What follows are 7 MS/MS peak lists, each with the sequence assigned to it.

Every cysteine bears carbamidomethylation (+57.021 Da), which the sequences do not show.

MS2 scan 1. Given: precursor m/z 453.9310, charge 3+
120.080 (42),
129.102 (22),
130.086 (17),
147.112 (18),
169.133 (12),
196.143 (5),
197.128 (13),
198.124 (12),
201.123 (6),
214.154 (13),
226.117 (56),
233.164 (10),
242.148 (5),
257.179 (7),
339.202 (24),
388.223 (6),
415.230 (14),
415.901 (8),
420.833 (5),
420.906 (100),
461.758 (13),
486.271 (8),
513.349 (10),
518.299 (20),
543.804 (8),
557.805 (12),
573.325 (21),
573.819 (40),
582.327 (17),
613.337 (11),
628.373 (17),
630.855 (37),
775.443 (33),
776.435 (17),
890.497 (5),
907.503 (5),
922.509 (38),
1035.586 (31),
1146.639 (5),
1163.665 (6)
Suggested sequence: VPQLFFDRPLK (prob. 0.99)
Modified residues: none
Calculated monoisotopic mass: 1358.7711 Da
Error: +0.1 ppm
Matched intensity: 85%
Source protein: Protein edg-1 (edg-1, Q17436)
Residues the ladder does not order: R8-L10
Labelled peaks: y(10) 3+ at 420.906; PQ internal at 226.117; imm F at 120.080; y(9)-NH3 2+ at 573.819; y(7) at 922.509; y(10) 2+ at 630.855; y(6) at 775.443; y(8) at 1035.586; PQL internal at 339.202; y(1)-H2O at 129.102; y(9)-H2O 2+ at 573.325; y(8) 2+ at 518.299; y(1) at 147.112; y(9) 2+ at 582.327; y(5) at 628.373; y(1)-NH3 at 130.086; QL-CO internal at 214.154; b(2) at 197.128; y(7) 2+ at 461.758; a(2) at 169.133; PQ-CO internal at 198.124; y(4) at 513.349; PQLF internal at 486.271; y(4) 2+ at 257.179; y(9) at 1163.665; y(6) 2+ at 388.223; QL internal at 242.148

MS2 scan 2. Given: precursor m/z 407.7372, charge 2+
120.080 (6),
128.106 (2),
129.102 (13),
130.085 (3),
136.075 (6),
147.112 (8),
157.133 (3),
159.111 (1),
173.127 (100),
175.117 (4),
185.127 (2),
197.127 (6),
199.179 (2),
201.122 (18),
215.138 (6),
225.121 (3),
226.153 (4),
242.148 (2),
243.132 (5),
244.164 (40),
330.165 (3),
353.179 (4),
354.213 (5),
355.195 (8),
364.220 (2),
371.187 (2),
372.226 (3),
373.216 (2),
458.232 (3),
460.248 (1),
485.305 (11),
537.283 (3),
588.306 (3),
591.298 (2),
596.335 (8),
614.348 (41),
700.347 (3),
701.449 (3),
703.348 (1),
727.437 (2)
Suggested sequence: SLEIQPK (prob. 0.99)
Modified residues: none
Calculated monoisotopic mass: 813.4596 Da
Error: +0.3 ppm
Matched intensity: 83%
Residues the ladder does not order: none
Labelled peaks: a(2) at 173.127; y(5) at 614.348; y(2) at 244.164; b(2) at 201.122; y(1)-H2O at 129.102; y(4) at 485.305; y(1) at 147.112; y(5)-H2O at 596.335; y(3)-NH3 at 355.195; LE-CO internal at 215.138; y(3)-H2O at 354.213; LE internal at 243.132; y(2)-H2O at 226.153; y(3) at 372.226; y(1)-NH3 at 130.085; LE-H2O internal at 225.121; b(3) at 330.165; y(6) 2+ at 364.220; IQ internal at 242.148; y(6) at 727.437

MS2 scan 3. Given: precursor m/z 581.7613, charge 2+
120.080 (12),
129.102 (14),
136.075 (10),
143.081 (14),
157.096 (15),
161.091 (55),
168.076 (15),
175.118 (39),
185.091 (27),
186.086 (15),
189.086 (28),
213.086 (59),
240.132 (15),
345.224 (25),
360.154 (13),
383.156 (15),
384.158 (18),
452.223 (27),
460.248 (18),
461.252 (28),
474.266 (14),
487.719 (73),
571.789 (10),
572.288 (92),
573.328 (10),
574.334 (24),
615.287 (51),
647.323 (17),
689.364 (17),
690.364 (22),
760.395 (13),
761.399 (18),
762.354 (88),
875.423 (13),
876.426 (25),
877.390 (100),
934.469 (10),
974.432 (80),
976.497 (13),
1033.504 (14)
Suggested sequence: TSPDFYYNR (prob. 0.99)
Modified residues: none
Calculated monoisotopic mass: 1161.5091 Da
Error: -0.9 ppm
Matched intensity: 51%
Source protein: Ubiquitin carboxyl-terminal hydrolase 47 (CELE_T05H10.1, Q22240)
Residues the ladder does not order: T1-S2, P3-D4, Y7-N8
Labelled peaks: y(5) at 762.354; y(7) at 974.432; y(7) 2+ at 487.719; PD internal at 213.086; a(2) at 161.091; y(4) at 615.287; y(1) at 175.118; b(2) at 189.086; y(3) at 452.223; SP internal at 185.091; b(4)-H2O at 383.156; SP-CO internal at 157.096; PDF internal at 360.154; imm F at 120.080; imm Y at 136.075

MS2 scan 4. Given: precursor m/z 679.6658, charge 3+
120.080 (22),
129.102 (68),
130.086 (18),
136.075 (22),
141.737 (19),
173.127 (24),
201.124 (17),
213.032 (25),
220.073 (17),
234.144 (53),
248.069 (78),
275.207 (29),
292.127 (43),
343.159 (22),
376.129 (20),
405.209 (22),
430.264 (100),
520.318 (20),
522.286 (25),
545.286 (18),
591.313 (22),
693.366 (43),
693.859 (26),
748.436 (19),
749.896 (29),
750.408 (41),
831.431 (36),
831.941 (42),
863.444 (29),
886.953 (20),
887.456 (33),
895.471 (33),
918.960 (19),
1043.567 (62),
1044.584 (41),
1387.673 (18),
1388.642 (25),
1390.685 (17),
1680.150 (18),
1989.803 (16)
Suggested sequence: SCQYLDNIGAELKDPVSK (prob. 0.90)
Modified residues: only the fixed ones
Calculated monoisotopic mass: 2035.9885 Da
Error: -6.3 ppm
Matched intensity: 61%
Source protein: Uncharacterized protein ZK1098.2 (ZK1098.2, P34601)
Residues the ladder does not order: S1-C2, D6-I8, G9-K13, P15-V16, S17-K18
Labelled peaks: y(4) at 430.264; b(2) at 248.069; y(1)-H2O at 129.102; y(10) at 1043.567; y(2) at 234.144; QY internal at 292.127; y(13) 2+ at 693.366; y(15) 2+ at 831.431; y(16)-NH3 2+ isotope at 887.456; y(16) 2+ at 895.471; y(14) 2+ at 749.896; y(10) 2+ at 522.286; imm Y at 136.075; LDN internal at 343.159; QYL internal at 405.209; y(16)-NH3 2+ at 886.953; b(3) at 376.129; y(5) at 545.286; y(1)-NH3 at 130.086; a(2) at 220.073

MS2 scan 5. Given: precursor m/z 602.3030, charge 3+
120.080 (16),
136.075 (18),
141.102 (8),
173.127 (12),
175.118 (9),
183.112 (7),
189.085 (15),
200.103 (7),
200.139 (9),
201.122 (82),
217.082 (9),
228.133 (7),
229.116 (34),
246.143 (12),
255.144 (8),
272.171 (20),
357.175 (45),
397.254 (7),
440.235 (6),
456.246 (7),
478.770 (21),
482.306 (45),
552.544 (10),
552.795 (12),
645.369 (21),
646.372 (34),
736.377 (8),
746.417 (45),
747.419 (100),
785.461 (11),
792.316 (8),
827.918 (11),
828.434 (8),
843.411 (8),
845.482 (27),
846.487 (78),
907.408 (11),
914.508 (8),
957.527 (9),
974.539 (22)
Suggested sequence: SESTHSYVEFLQHLK (prob. 0.90)
Modified residues: none
Calculated monoisotopic mass: 1803.8792 Da
Error: +4.4 ppm
Matched intensity: 11%
Source protein: Yeast SEC homolog (sec-24.2, Q23368)
Residues the ladder does not order: S1-E2, S3-Y7, F10-Q12, H13-K15
Labelled peaks: imm Y at 136.075; imm F at 120.080; a(2) at 189.085; y(6) at 785.461; b(2) at 217.082; y(7) at 914.508; b(7) at 792.316; y(3) at 397.254

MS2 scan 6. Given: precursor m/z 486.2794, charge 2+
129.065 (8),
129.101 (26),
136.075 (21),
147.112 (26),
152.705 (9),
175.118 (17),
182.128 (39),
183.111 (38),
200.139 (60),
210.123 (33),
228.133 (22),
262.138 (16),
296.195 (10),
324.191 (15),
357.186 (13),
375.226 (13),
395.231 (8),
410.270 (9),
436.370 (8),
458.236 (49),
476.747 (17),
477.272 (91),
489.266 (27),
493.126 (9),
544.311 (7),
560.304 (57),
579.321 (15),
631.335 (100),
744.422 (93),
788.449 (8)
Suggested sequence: QVIAANLDK (prob. 0.99)
Modified residues: none
Calculated monoisotopic mass: 970.5447 Da
Error: -0.5 ppm
Matched intensity: 70%
Source protein: Aspartate aminotransferase (got-2.2, Q17994)
Residues the ladder does not order: Q1-V2
Labelled peaks: y(6) at 631.335; y(7) at 744.422; parent-H2O 2+ at 477.272; a(2) at 200.139; y(5) at 560.304; b(2)-H2O at 210.123; y(4) at 489.266; y(1) at 147.112; y(1)-H2O at 129.101; b(2) at 228.133; y(2) at 262.138; b(6)-H2O at 579.321; b(3)-NH3 at 324.191; y(3) at 375.226; b(4)-NH3 at 395.231

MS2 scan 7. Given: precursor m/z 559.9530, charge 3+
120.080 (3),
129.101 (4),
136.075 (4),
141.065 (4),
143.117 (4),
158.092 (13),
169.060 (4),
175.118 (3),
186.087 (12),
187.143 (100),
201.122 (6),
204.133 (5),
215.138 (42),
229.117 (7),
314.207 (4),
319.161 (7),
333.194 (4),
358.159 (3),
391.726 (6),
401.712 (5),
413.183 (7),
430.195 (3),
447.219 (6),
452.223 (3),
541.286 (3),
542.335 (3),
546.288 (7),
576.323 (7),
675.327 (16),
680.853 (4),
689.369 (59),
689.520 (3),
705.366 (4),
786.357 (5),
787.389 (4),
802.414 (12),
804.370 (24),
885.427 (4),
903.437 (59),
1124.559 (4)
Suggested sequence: NADPRPPQPGYNVPR (prob. 0.90)
Modified residues: none
Calculated monoisotopic mass: 1676.8383 Da
Error: -0.7 ppm
Matched intensity: 26%
Source protein: BTB domain-containing protein (CELE_R10E4.1, Q21899)
Residues the ladder does not order: N1-A2, P4-Q8, G10-P14
Labelled peaks: y(12) 2+ at 689.369; a(2) at 158.092; y(7) at 802.414; b(2) at 186.087; PRPPQ internal at 576.323; y(7) 2+ at 401.712; b(2)-NH3 at 169.060; imm Y at 136.075; y(12)-NH3 2+ at 680.853; y(6) at 705.366; y(1) at 175.118

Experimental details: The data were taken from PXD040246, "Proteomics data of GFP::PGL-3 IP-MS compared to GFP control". The specimen is from Caenorhabditis elegans. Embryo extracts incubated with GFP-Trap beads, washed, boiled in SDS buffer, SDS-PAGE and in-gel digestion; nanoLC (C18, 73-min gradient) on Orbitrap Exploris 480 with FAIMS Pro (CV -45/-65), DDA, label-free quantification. Recorded for this sample: material: embryos; treatment: heat stress (26 °C); extract: GFP-Trap immunoprecipitation. The protease here was trypsin. Instrument = Orbitrap Exploris 480; fragmentation = HCD.